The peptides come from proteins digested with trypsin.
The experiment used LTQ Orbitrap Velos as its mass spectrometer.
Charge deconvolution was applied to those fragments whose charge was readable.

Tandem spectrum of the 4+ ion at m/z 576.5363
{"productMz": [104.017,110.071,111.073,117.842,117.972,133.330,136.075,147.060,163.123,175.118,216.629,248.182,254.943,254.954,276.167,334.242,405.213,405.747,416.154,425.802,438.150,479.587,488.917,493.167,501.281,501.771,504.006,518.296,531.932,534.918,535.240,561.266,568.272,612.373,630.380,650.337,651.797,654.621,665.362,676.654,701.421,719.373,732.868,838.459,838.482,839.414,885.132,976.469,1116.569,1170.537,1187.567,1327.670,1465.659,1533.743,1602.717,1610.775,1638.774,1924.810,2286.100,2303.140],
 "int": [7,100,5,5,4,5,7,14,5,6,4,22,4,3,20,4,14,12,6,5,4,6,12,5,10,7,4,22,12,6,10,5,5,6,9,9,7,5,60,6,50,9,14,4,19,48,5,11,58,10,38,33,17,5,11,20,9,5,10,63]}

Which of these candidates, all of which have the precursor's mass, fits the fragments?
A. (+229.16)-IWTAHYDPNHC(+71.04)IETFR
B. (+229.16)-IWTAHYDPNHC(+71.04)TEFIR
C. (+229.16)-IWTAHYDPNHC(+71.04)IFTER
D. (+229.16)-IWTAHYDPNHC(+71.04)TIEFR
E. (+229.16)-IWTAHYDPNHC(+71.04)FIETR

Option: E; peptide: (+229.16)-IWTAHYDPNHC(+71.04)FIETR. b and y ion matches: 18 for A, 18 for B, 19 for C, 18 for D and 22 for E.

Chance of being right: 0.99
Ions assigned:
175.118  y1 +R
276.167  y2 +T
405.213  y3 +E
518.296  y4 +I
665.362  y5 +F
839.414  y6 +C(+71.04)
976.469  y7 +H
1187.567  y9 +PN
651.797  y10++ +D
1465.659  y11 +Y
1602.717  y12 +H
534.918  y12+++
630.380  b3 +(+229.16)-IWT
701.421  b4 +A
838.482  b5 +H
501.281  b6++ +Y
1116.569  b7 +D
1327.670  b9 +PN
732.868  b10++ +H
488.917  b10+++
1638.774  b11 +C(+71.04)
676.654  b14+++ +FIE
1170.537  y9-NH3
612.373  b3-H2O
1610.775  a11
2303.140  precursor
110.071  imm(H)
136.075  imm(Y)
111.073  imm(H) iso1